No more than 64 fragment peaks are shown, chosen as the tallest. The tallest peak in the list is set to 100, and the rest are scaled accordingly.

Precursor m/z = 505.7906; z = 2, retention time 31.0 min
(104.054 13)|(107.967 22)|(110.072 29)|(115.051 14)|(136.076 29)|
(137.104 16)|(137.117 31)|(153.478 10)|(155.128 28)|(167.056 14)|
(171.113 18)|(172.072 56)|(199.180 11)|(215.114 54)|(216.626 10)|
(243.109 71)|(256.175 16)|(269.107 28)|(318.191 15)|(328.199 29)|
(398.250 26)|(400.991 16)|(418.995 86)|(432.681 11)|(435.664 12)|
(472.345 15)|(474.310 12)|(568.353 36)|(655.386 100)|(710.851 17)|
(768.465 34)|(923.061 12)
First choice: GGGALSAVAATK[+8.0142] 99%
PTMs: a heavy SILAC label on K12; Chemical formula: C36[13C]6H75N11[15N]2O15; Error: +1.9 ppm; Cleavages seen: 8 of 11; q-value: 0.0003; Protein: Signal recognition particle subunit SRP54 (SRP54, P61011); Position in protein: 256-267; Order not shown by the fragments: A7-V8
Fragment annotation:
(104.054 13) n/a|(107.967 22) n/a|(110.072 29) n/a|(115.051 14) b2|(136.076 29) n/a|
(137.104 16) n/a|(137.117 31) y1-18|(153.478 10) n/a|(155.128 28) y1|(167.056 14) n/a|
(171.113 18) int. AV|(172.072 56) b3|(199.180 11) n/a|(215.114 54) a4|(216.626 10) n/a|
(243.109 71) b4|(256.175 16) y2|(269.107 28) n/a|(318.191 15) n/a|(328.199 29) y7^2|
(398.250 26) y4|(400.991 16) n/a|(418.995 86) n/a|(432.681 11) n/a|(435.664 12) n/a|
(472.345 15) n/a|(474.310 12) n/a|(568.353 36) y6|(655.386 100) y7|(710.851 17) n/a|
(768.465 34) y8|(923.061 12) n/a

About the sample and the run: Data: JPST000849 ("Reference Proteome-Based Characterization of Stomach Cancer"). Biological source: Homo sapiens. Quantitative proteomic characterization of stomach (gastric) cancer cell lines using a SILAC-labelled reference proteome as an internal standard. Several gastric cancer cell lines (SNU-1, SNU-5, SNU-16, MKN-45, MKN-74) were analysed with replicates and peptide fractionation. Sample details: strain: SNU-1; material: cells; health: stomach cancer; fraction: fraction 7. The protease here was trypsin. Instrument and fragmentation method: Q Exactive, HCD.